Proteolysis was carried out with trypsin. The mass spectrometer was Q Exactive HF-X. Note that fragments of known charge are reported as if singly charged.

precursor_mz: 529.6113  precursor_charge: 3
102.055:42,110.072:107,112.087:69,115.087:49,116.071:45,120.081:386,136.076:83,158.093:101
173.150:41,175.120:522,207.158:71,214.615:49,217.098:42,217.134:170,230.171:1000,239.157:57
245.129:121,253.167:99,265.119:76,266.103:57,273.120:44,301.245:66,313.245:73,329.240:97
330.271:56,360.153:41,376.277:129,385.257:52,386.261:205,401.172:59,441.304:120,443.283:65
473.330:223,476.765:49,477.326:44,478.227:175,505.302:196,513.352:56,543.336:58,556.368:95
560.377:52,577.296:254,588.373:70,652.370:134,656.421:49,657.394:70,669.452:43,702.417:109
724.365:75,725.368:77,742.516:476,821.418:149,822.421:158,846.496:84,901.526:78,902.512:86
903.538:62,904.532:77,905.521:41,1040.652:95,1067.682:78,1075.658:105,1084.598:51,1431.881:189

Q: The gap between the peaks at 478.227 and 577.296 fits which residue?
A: The difference is 99.069, which corresponds to valine (V), residue mass 99.068.

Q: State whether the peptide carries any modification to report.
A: The answer is yes: oxidation on M1 and a TMT 6/10/11-plex tag on K2.

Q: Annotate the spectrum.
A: 175.120 y1, 478.227 y4, 577.296 y5, 724.365 y6, 821.418 y7, 505.302 b2, 652.370 b3, 158.093 y1-NH3, 273.120 y2-NH3, 360.153 y3-NH3, 441.304 b2-CH4SO, 588.373 b3-CH4SO, 702.417 b4-CH4SO, 112.087 immonium R-NH3, 120.081 immonium F, 230.171 whole tag, 822.421 y7 13C

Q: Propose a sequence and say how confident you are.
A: M(+15.99)K(+229.16)FNPFVTSDR
Chance of being right: 99%
Runners-up: -

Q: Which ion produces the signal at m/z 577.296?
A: The peak at m/z 577.296 belongs to y5, i.e. the last 5 residues (VTSDR), charge 1+.

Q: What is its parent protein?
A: Ribosomal protein uL24-like (RPL26L1, Q9UNX3), residues 1 to 11; it is shared, with other genes numbering 1.